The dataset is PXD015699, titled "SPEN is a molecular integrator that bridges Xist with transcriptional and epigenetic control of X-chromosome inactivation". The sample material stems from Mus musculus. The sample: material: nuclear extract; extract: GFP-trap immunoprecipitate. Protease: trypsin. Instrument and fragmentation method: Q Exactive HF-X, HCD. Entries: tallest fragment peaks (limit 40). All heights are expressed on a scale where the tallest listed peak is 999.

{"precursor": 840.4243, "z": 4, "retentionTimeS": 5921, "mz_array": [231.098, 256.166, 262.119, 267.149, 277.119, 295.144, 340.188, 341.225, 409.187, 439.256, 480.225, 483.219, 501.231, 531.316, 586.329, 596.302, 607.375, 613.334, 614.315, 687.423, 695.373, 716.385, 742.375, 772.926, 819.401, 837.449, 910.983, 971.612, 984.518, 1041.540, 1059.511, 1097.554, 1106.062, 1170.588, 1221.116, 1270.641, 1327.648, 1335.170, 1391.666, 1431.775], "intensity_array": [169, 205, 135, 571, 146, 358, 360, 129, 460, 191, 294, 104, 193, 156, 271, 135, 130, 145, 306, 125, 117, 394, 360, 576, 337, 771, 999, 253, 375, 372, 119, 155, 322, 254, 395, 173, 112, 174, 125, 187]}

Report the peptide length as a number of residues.
Length: 29 residues.

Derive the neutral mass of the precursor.
Taking the proton mass 1.00728 off the m/z and then multiplying by 4 gives 3357.668 Da.

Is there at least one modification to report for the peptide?
None.

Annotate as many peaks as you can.
m/z 231.10: internal-TE
m/z 262.12: internal-FN
m/z 267.15: a2
m/z 277.12: internal-FE
m/z 295.14: b2
m/z 340.19: internal-PLE
m/z 409.19: b3
m/z 439.26: internal-PLEV
m/z 480.23: b4
m/z 531.32: y5
m/z 607.38: y11^2
m/z 687.42: y6
m/z 716.39: y13^2
m/z 772.93: y14^2
m/z 819.40: b7
m/z 837.45: y15^2
m/z 910.98: y16^2
m/z 971.61: y9
m/z 984.52: y17^2
m/z 1041.54: y18^2
m/z 1097.55: y19-NH3^2
m/z 1106.06: y19^2
m/z 1170.59: y20^2
m/z 1221.12: y21^2
m/z 1270.64: y22^2
m/z 1335.17: y23^2
m/z 1391.67: b12
m/z 1431.78: y13

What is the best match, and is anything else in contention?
{"FFNAPLEVTEENFFEICDELGVKRPTSVK": "near certain, 99%"}

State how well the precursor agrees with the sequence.
The expected m/z is 840.4221, making the error +2.7 ppm.

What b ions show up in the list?
b2, b3, b4, b7 and b12.

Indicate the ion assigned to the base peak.
The signal at m/z 910.983 is annotated y16^2: the last 16 residues (FEICDELGVKRPTSVK), charge 2+.

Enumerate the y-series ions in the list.
y5, y6, y9, y11, y13, y14, y15, y16, y17, y18, y19, y20, y21, y22 and y23.